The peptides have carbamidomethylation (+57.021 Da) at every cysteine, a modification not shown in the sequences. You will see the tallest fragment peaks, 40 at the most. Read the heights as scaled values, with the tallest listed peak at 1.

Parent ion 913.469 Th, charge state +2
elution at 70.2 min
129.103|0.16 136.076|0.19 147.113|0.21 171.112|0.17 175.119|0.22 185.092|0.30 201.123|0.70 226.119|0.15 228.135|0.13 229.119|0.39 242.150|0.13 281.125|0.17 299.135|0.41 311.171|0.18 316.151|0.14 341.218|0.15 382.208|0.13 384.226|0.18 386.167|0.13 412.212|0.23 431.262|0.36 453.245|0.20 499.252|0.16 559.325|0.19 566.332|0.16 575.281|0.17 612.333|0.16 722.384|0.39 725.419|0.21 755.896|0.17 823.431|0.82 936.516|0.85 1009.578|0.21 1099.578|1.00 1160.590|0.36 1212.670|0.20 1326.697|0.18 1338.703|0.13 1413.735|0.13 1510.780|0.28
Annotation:
* 147.113 = y1
* 431.262 = y4
* 559.325 = y5
* 722.384 = y6
* 823.431 = y7
* 936.516 = y8
* 1099.578 = y9
* 1212.670 = y10
* 1326.697 = y11
* 1413.735 = y12
* 1510.780 = y13
* 755.896 = y13++
* 229.119 = b2
* 316.151 = b3
* 129.103 = y1-H2O
* 201.123 = a2
* 185.092 = int(SP)
* 228.135 = int(NL)
* 281.125 = int(PSN-H2O)
* 299.135 = int(PSN)
* 386.167 = int(SPSN)
* 575.281 = int(PSNLY)
* 136.076 = imm. Y
Candidate peptides:
* DISPSNLYLTYQGQVK, probability 99%
Modified residues: none; Calculated monoisotopic mass: 1824.9258 Da; Backbone bonds with an ion: 12 of 15; Measured neutral mass: 1824.923 Da; Residues whose order the peaks leave open: D1-I2, G13-V15

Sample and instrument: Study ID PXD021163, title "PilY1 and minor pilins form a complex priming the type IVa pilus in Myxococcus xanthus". Species of origin: Myxococcus xanthus DK 1622. The sample: strain: DK1622 derivative. Proteolysis was carried out with trypsin. Instrument used: Q Exactive.